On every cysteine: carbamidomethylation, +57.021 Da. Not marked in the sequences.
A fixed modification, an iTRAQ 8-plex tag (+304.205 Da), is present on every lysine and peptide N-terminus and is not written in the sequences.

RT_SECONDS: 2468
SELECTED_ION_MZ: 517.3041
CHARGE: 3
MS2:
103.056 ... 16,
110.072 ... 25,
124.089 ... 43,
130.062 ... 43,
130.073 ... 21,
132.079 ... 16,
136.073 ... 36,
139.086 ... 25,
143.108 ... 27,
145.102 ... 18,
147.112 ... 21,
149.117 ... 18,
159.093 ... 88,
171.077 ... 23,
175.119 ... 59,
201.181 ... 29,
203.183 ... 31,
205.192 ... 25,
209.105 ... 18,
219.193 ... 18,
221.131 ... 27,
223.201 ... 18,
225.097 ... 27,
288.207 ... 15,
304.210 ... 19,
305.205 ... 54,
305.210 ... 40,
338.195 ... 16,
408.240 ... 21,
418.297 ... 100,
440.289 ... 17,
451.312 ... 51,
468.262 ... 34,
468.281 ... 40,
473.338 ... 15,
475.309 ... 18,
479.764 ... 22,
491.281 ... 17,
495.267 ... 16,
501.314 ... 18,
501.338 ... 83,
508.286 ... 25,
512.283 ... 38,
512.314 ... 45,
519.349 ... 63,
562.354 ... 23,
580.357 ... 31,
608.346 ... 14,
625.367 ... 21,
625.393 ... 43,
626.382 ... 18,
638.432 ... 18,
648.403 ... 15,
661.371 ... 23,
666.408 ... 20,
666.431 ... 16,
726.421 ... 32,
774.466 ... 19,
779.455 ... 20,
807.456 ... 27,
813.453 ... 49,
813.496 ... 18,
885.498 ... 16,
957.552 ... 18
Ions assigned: {"418.30": "b1", "501.34": "b2-H2O", "519.35": "b2", "175.12": "y1", "813.45": "y7", "305.21": "intact tag", "726.42": "y6", "110.07": "imm(H)", "408.24": "y3-NH3", "625.37": "y5", "666.41": "b3", "495.27": "y4-NH3", "288.21": "y2", "648.40": "b3-H2O", "608.35": "y5-NH3"}
Possible peptides:
* LTFASTLSHLR: firm
Modified residues: only the fixed ones; Elemental formula: C63[13C]7H116N19[15N]O19; Mass error: -1.7 ppm; Share of listed intensity explained: 30%; Measured neutral mass: 1548.890 Da; Stretches of unproven order: L7-H9

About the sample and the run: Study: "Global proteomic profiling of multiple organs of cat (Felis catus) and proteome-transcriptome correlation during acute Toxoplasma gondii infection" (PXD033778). Taxon: Felis catus. Sample conditions: time: 7 days post-infection. Enzyme: trypsin. Instrument of acquisition: TripleTOF 5600.